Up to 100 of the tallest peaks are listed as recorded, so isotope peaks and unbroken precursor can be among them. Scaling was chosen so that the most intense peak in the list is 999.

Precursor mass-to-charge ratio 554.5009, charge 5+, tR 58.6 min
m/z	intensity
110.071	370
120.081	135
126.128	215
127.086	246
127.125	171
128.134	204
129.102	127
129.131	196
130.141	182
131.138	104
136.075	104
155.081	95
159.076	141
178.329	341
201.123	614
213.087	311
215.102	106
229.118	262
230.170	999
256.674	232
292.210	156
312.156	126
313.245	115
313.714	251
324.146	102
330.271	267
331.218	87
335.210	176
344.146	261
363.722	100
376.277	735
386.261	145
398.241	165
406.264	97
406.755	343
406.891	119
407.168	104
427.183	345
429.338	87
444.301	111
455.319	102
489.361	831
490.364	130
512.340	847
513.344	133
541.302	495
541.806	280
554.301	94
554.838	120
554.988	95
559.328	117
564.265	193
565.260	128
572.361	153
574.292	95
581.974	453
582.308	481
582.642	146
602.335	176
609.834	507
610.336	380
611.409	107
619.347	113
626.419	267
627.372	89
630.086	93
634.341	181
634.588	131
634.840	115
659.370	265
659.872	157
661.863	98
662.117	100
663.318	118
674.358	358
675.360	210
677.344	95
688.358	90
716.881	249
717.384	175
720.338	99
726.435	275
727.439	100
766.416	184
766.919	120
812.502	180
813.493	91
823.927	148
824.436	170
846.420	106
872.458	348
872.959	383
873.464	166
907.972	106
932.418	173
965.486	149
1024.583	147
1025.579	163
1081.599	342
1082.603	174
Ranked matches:
#1 GPK(tmt)VDIDAPDVDVHGPDWHLK(tmt): confident, 99%
Mods: a TMT 6/10/11-plex tag on K3 and a TMT 6/10/11-plex tag on K21
Chemical formula: C120[13C]8H196N30[15N]2O36
Monoisotopic mass: 2767.4699 Da
Bond coverage: 18 of 20
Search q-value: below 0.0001
Annotated peaks: imm. H (110.071), tag reporter (126.128), tag reporter (127.125), tag reporter (128.134), tag reporter (129.131), tag reporter (130.141), tag reporter (131.138), b2 (155.081), int DI-CO (201.123), int PD (213.087), int VD (215.102), int DI (229.118), cleaved tag (230.170), b3^2 (256.674), int PDV (312.156), y3^2 (313.714), int WH (324.146), int DID (344.146), b5^2 (363.722), y1 (376.277), y4-NH3^2 (398.241), y4^2 (406.755), y8^3 (406.891), int HGPD (407.168), int PDVD (427.183), int PK(tmt) (455.319), y2 (489.361), y2 13C (490.364), b3 (512.340), b3 13C (513.344), y7^2 (541.302), y7^2 13C (541.806), int K(tmt)VD (572.361), y13^3 (581.974), y13^3 13C (582.308), y13^3 13C2 (582.642), y8^2 (609.834), y8^2 13C (610.336), b4 (611.409), y3 (626.419), y9^2 (659.370), y9^2 13C (659.872), y10^2 (716.881), y10^2 13C (717.384), b5 (726.435), b5 13C (727.439), y11^2 (766.416), y11^2 13C (766.919), y4 (812.502), y12^2 (823.927), y12^2 13C (824.436), y13^2 (872.458), y13^2 13C (872.959), y13^2 13C2 (873.464), y14^2 (907.972), y15^2 (965.486), y6 (1024.583), b8 (1025.579), y7 (1081.599), y7 13C (1082.603)

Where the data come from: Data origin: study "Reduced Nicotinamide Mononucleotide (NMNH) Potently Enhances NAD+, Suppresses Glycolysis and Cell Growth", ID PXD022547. The sample was prepared from Homo sapiens. Recorded for this sample: material: cultured cells. Digested with trypsin. MS/MS on Orbitrap Fusion Lumos, fragmentation by HCD.